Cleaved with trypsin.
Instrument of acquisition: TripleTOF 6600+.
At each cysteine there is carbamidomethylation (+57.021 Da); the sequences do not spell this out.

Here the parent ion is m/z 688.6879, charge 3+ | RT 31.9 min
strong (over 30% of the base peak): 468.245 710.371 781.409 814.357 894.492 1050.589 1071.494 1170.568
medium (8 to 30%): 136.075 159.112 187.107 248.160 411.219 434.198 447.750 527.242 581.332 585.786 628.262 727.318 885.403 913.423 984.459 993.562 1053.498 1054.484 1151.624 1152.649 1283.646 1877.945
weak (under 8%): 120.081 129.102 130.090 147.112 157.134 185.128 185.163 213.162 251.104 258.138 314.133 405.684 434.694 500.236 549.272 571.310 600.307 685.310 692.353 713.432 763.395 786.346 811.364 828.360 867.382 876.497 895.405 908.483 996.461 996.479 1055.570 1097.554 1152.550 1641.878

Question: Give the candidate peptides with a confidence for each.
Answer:
* VSPTDQGEVTGVLAELGYTK, 99%

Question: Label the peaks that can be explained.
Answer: 129.102 y1-18, 136.075 Imm-Y, 147.112 y1, 157.134 int LA-28, 159.112 a2, 185.128 int LA, 187.107 b2, 248.160 y2, 314.133 int PTD, 411.219 y3, 447.750 y8^2, 468.245 y4, 500.236 b5, 581.332 y5, 685.310 b7, 692.353 y6-18, 710.371 y6, 763.395 y7-18, 781.409 y7, 814.357 b8, 894.492 y8, 895.405 b9-18, 913.423 b9, 993.562 y9, 996.461 b10-18, 1050.589 y10, 1071.494 b11, 1151.624 y11, 1152.550 b12-18, 1170.568 b12, 1283.646 b13, 1877.945 y18

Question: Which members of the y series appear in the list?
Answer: y1, y2, y3, y4, y5, y6, y7, y8, y9, y10, y11 and y18.

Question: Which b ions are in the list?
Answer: b2, b5, b7, b8, b9, b11, b12 and b13.

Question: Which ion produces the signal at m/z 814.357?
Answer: You are looking at b8 at m/z 814.357, which corresponds to the first 8 residues (VSPTDQGE), charge 1+.

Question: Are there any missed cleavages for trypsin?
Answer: Zero.